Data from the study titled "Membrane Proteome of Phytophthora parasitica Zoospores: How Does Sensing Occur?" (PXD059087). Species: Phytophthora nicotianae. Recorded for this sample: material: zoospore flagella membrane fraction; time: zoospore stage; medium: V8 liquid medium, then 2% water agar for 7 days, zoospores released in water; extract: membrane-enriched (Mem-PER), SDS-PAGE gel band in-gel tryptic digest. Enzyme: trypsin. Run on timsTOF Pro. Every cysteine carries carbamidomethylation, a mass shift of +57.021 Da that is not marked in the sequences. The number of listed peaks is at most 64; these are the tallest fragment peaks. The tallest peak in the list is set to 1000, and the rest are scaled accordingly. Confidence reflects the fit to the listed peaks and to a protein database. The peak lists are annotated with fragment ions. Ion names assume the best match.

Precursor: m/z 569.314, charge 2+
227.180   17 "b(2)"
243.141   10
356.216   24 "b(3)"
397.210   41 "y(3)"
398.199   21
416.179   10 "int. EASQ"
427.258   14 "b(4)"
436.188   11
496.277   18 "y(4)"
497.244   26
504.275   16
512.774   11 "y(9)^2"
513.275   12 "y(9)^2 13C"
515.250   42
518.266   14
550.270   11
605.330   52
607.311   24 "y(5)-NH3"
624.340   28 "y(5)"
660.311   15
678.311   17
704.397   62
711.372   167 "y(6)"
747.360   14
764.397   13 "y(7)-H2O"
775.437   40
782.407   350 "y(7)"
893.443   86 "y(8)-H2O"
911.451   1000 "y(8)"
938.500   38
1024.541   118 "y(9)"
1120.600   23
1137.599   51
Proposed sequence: LIEASQVYSK
Est. probability: 0.99
Modified residues: none
Molecular formula: C51H84N12O17
Theoretical neutral mass: 1136.6077 Da
Observed mass: 1136.613 Da